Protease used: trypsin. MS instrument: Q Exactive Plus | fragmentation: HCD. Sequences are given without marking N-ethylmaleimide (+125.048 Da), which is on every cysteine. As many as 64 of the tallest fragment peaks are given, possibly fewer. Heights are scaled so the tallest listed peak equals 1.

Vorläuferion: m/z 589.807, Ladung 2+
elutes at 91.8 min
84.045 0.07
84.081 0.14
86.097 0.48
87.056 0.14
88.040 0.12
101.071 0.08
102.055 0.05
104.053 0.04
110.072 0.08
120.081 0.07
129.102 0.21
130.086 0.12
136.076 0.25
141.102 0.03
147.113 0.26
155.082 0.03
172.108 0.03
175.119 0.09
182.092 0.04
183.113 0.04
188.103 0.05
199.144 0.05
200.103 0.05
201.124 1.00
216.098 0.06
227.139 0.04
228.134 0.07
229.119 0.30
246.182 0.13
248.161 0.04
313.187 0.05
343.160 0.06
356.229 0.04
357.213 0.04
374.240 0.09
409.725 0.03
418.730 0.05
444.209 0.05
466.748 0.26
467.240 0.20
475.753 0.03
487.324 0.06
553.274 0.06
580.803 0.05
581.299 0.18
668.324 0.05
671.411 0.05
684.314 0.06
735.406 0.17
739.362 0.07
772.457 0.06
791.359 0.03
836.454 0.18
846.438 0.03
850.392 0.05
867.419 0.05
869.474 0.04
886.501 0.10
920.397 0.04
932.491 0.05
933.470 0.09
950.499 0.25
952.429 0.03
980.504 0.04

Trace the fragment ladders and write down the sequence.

A precursor at m/z 589.807 with charge 2+ means a neutral mass of 1177.599 Da.

y ladder, starting at 19.018 for water plus a proton, read from the C-terminus:
y1 147.113: +128.095 = K
y2 246.182: +99.069 = V
y3 374.240: +128.058 = Q
y4 487.324: +113.084 = L/I
y6 735.406: +248.082 = tentatively M(+15.99) + T, order unknown
y7 836.454: +101.048 = T
y8 950.499: +114.045 = N
Difference between MH+ and the last y ion: 228.11 = tentatively D + L/I, or E + V, or M + P, order unknown

The b series goes from the N-terminus, and its starting value is a proton (1.007):
b2 229.119: +228.112 = tentatively D + L/I, or E + V, or M + P, order unknown
b3 343.160: +114.041 = N
b4 444.209: +101.049 = T

That gives <228.112>NT<248.082>LQVK; these steps do not settle the rest. Each L may be isoleucine.

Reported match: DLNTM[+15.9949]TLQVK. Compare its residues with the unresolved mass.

228.112 = DL (calculated 228.111)
248.082 = M[+15.9949]T (calculated 248.083)
Its calculated mass is 1177.601 Da, and the precursor gives 1177.599.

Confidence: secure
Labelled peaks: 84.045 imm. Q-NH3; 84.081 imm. K-NH3; 86.097 imm. L/I; 87.056 imm. N; 88.040 a1; 101.071 imm. Q; 104.053 imm. M; 129.102 y1-H2O; 130.086 y1-NH3; 147.113 y1; 188.103 int(NT-CO); 201.124 a2; 216.098 int(NT); 228.134 int(LN); 229.119 b2; 246.182 y2; 343.160 b3; 356.229 y3-H2O; 357.213 y3-NH3; 374.240 y3; 409.725 y7-H2O²⁺; 418.730 y7²⁺; 444.209 b4; 466.748 y8-H2O²⁺; 467.240 y8-NH3²⁺; 475.753 y8²⁺; 487.324 y4; 580.803 p-H2O²⁺; 581.299 p-NH3²⁺; 671.411 y6-CH4SO; 735.406 y6; 772.457 y7-CH4SO; 836.454 y7; 886.501 y8-CH4SO; 932.491 y8-H2O; 933.470 y8-NH3; 950.499 y8